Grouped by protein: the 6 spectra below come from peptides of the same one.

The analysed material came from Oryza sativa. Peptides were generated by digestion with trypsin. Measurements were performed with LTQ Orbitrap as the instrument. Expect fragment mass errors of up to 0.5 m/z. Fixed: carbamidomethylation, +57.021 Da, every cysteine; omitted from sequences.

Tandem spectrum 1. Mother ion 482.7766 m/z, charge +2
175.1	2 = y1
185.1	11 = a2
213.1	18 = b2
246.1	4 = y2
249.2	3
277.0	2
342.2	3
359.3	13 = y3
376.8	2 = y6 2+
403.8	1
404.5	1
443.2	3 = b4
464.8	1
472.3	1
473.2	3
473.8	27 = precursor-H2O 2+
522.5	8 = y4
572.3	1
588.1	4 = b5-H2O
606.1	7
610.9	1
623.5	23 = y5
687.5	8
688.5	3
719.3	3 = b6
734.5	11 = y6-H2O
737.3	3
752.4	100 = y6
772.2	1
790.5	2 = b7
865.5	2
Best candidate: VIETYIAR (99%)

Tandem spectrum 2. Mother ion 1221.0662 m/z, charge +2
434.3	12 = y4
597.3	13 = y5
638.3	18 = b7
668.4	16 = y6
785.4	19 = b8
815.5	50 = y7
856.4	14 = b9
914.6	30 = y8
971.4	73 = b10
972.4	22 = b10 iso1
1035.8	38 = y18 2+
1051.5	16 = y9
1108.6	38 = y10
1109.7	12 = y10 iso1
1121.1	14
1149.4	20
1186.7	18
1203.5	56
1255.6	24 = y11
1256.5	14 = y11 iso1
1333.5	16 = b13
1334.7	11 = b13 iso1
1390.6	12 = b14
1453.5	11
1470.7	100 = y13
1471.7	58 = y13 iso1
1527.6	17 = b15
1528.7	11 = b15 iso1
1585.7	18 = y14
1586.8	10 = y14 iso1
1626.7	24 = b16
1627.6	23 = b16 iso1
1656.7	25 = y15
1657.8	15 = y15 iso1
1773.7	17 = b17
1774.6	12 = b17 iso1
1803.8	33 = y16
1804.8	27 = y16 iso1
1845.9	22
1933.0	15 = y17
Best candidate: SGGGIHEFADSQFGHVFAYGTTR (99%)

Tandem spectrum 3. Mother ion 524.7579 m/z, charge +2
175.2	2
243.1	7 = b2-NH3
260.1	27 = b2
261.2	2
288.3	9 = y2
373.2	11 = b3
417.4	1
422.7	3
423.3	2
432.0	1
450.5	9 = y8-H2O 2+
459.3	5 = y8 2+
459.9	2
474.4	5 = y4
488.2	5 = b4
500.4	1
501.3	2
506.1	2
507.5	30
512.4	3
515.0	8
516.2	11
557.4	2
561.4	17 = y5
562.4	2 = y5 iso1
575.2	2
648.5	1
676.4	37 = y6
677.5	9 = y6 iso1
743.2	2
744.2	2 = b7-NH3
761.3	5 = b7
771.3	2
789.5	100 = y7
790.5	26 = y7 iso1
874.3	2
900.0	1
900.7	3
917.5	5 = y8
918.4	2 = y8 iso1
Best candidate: MQLDSGEIR (99%)

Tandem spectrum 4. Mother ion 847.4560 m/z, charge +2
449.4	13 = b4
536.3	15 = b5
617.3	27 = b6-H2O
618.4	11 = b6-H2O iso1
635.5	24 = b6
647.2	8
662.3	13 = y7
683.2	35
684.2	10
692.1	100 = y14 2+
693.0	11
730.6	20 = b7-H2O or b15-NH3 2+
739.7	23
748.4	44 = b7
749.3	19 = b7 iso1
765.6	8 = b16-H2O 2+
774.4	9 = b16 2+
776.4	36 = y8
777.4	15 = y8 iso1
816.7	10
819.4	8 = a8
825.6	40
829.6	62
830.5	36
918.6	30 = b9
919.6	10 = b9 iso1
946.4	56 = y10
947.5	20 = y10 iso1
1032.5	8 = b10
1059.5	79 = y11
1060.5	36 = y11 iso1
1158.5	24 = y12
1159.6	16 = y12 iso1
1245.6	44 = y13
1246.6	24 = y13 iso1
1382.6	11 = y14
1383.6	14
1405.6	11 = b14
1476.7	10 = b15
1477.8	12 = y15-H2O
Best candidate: TPIHSVLVANNGMAAAK (99%)

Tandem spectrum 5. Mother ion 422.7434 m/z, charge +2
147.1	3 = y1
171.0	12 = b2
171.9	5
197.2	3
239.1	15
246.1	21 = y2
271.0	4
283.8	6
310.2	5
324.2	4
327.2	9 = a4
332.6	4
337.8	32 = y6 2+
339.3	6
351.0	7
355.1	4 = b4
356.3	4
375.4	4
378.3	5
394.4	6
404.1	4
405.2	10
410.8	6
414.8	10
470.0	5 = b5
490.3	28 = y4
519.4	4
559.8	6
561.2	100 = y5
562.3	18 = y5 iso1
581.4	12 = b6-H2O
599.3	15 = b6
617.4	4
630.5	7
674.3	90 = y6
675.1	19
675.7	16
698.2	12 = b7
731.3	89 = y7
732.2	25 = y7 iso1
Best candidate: IGIADEVK (99%)

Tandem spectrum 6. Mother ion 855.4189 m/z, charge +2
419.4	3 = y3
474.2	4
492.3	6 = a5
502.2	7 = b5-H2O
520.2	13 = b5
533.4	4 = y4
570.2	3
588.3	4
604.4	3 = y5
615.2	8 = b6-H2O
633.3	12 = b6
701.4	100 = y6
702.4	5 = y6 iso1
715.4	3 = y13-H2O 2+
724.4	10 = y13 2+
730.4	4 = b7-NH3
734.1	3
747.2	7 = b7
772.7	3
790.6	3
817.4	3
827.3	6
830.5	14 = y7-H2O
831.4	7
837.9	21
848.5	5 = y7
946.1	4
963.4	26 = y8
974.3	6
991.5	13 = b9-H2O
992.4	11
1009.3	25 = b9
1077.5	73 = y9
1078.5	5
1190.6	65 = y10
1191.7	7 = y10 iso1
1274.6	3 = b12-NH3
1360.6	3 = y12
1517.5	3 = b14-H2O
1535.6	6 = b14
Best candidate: FDSGIINDFPANMLR (99%)

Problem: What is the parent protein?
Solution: Acetyl-CoA carboxylase 2 (ACC2, B9FK36).